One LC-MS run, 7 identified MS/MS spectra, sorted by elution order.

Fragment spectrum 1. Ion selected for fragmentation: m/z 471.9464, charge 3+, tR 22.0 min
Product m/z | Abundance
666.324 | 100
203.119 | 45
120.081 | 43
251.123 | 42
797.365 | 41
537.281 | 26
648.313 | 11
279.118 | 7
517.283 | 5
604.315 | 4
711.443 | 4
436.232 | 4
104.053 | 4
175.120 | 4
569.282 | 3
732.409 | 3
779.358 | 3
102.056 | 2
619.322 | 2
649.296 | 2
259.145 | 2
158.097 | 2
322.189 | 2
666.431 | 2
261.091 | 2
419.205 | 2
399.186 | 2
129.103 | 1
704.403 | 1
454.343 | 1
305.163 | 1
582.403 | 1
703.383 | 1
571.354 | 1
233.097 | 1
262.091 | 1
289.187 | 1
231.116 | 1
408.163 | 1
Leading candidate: KLVIAGEVSPMAAK [0.90]
Order not fixed by the main ion series: K1-I4, A5-G6, P10-M11, A12-K14
Annotation: E immonium at 102.056 | M immonium at 104.053 | y1-18 at 129.103 | y5^2+ at 259.145 | y3 at 289.187 | b4 at 454.343 | y5 at 517.283 | b6 at 582.403 | y6 at 604.315 | y7 at 703.383 | b7 at 711.443
Probable co-eluting peptide: FMETNFR/2 at m/z 472.72, with y1 at 175.120 | b2 at 279.118 | y2 at 322.189 | b3 at 408.163 | y3 at 436.232 | y4 at 537.281 | y5 at 666.324 | y6 at 797.365

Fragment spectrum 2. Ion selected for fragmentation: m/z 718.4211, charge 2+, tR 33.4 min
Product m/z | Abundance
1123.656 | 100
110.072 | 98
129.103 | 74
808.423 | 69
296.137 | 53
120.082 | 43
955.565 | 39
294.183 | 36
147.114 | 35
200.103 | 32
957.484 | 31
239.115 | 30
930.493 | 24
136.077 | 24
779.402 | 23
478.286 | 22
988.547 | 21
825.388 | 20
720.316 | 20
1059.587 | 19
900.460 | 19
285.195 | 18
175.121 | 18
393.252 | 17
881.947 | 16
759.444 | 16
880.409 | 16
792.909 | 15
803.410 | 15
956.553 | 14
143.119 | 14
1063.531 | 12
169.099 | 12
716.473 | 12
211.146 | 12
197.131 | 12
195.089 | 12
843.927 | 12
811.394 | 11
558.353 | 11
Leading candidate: AGALPAPVTILEQR [0.90]
Order not fixed by the main ion series: A1-A3, P5-A6, P7-V8, T9-Q13
Annotation: y1 at 175.121 | b3 at 200.103 | y8^2+ at 478.286 | y6 at 759.444 | y8 at 955.565 | y10 at 1123.656

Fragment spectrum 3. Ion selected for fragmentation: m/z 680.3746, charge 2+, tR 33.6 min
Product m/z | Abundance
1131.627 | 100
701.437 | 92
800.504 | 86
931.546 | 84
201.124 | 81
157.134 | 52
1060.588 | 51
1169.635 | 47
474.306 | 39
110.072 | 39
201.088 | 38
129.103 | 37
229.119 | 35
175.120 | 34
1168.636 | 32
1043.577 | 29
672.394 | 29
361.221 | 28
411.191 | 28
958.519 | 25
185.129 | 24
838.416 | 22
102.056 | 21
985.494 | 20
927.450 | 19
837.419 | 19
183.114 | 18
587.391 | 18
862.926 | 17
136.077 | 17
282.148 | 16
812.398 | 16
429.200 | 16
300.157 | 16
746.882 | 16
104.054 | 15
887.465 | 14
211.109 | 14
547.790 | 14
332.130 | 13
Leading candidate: EVAEMVNIISVR [0.99]
Order not fixed by the main ion series: E1-V2, S10-V11
Annotation: a1 at 102.056 | M immonium at 104.054 | y1 at 175.120 | internal AE at 201.088 | a2 at 201.124 | b2-18 at 211.109 | b2 at 229.119 | b3-18 at 282.148 | b3 at 300.157 | internal AEM at 332.130 | y3 at 361.221 | b4-18 at 411.191 | b4 at 429.200 | y4 at 474.306 | y5 at 587.391 | y6 at 701.437 | y7 at 800.504 | y8 at 931.546 | y9 at 1060.588 | y10 at 1131.627

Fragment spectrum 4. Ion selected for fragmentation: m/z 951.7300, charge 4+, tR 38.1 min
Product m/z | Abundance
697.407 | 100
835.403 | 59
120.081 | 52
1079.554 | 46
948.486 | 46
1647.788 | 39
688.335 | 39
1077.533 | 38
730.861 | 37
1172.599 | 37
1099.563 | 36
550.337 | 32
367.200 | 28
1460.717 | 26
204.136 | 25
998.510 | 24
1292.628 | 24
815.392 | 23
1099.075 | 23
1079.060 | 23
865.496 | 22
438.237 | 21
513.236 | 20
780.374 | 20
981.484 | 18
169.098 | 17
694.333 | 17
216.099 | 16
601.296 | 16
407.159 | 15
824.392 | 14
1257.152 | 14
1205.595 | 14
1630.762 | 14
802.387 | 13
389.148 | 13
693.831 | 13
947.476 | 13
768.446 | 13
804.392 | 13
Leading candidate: QYDPARAPVFGSDATAPPKGAVFPASQELFSYAYGK [0.90]
Order not fixed by the main ion series: Q1-D3, P4-A7, P8-V9, F10-A16, P17-V22, P24-A25, G35-K36
Annotation: F immonium at 120.081 | internal PA at 169.098 | y2 at 204.136 | internal SQ at 216.099 | y3 at 367.200 | b3-18 at 389.148 | b3 at 407.159 | y4 at 438.237 | internal PASQE at 513.236 | internal PPKGAV at 550.337 | y5 at 601.296 | y6 at 688.335 | b13-18^2+ at 693.831 | b13-18^2+ iso1 at 694.333 | y13^2+ at 730.861 | b7 at 802.387 | y14^2+ at 804.392 | b16-18^2+ at 815.392 | b16^2+ at 824.392 | y7 at 835.403 | precursor-17^4+ at 947.476 | y8 at 948.486 | b9-17 at 981.484 | b9 at 998.510 | y9 at 1077.533 | y20^2+ at 1079.060 | y20^2+ iso1 at 1079.554 | b23^2+ at 1172.599 | y10 at 1205.595 | y11 at 1292.628 | y13 at 1460.717 | b16-17 at 1630.762 | b16 at 1647.788

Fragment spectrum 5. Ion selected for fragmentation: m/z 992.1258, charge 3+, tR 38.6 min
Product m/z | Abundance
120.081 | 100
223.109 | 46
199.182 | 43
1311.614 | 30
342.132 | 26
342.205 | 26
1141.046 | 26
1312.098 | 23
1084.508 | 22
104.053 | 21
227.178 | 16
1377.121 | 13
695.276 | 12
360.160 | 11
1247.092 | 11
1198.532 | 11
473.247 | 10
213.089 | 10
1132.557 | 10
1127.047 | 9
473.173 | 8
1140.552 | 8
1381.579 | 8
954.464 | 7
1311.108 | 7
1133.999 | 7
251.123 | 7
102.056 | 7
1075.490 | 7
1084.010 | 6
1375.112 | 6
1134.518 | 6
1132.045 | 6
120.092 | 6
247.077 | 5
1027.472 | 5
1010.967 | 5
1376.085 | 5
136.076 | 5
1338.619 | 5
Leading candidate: LIDMLEDNEDVQKVHSNADLPDEMFG [0.90]
Order not fixed by the main ion series: L5-D19, P21-E23, F25-G26
Annotation: E immonium at 102.056 | M immonium at 104.053 | F immonium at 120.081 | a2 at 199.182 | internal PD at 213.089 | y2 at 223.109 | b2 at 227.178 | internal DM at 247.077 | internal PDE at 342.132 | b3 at 342.205 | internal IDM at 360.160 | internal PDEM at 473.173 | b4 at 473.247 | y6 at 695.276 | b19-17^2+ at 1075.490 | b19^2+ at 1084.010 | b20-17^2+ at 1132.045 | b20-17^2+ iso1 at 1132.557 | b20^2+ at 1140.552 | b23^2+ at 1311.108

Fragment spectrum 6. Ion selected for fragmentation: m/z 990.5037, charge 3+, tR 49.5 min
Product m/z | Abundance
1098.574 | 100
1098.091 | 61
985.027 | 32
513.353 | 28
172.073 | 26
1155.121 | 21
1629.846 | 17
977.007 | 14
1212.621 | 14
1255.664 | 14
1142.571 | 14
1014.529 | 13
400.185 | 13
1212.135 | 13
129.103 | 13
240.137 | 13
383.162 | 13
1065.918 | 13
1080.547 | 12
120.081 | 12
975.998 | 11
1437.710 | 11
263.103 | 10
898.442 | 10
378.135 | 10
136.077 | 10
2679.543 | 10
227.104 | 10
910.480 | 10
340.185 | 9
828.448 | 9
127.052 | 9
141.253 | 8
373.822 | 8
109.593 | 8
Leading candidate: GNLDFDLPEPEILFNLQGEAEDIRPK [0.90]
Order not fixed by the main ion series: G1-N2, L3-D4, D6-L7, P8-E9, P10-I12, L13-N15, G18-E19, A20-D22, I23-K26
Annotation: F immonium at 120.081 | y1-18 at 129.103 | b2 at 172.073 | internal PE at 227.104 | internal DF at 263.103 | b4-17 at 383.162 | b4 at 400.185 | y4 at 513.353 | y7 at 828.448 | y17^2+ at 985.027 | y9 at 1014.529 | y19^2+ at 1098.091 | y10 at 1142.571 | y21^2+ at 1212.135 | y11 at 1255.664 | y14 at 1629.846

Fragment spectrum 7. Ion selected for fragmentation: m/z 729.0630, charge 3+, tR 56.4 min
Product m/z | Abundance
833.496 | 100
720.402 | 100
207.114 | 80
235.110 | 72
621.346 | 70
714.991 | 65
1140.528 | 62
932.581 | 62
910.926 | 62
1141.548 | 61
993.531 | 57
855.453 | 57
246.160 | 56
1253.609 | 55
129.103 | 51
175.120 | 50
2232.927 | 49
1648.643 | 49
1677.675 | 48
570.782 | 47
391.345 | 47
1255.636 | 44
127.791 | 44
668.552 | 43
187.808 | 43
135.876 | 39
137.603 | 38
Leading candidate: ITNHIMDLSDLVLVLFDAR [0.90]
Order not fixed by the main ion series: I1-D10, L15-D17
Annotation: y1 at 175.120 | y2 at 246.160 | b10^2+ at 570.782 | y5 at 621.346 | y6 at 720.402 | y7 at 833.496 | b10 at 1140.528 | b11 at 1253.609

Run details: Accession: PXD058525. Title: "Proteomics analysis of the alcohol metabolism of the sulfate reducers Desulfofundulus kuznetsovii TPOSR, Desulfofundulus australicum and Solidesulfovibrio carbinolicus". Label-free proteomics of sulfate-reducing bacteria grown on different alcohols as electron donors, with lactate as a non-alcohol control, to identify the alcohol dehydrogenases and aldehyde oxidoreductases used. Desulfofundulus kuznetsovii TPOSR was grown on methanol, ethanol, propanediols, butanol, pentanol and heptanol, with and without cobalt and vitamin B12. Desulfofundulus australicum and Solidesulfovibrio carbinolicus were grown on methanol, ethanol and lactate, in biological triplicates. Sample conditions: material: cells; genotype: wild type; treatment: electron donor: methanol; dose: 20 mM; medium: sulfate basal medium with cobalt and vitamin B12; time: mid-exponential phase. The digesting enzyme was trypsin. Instrument and fragmentation method: Orbitrap Exploris 480, HCD.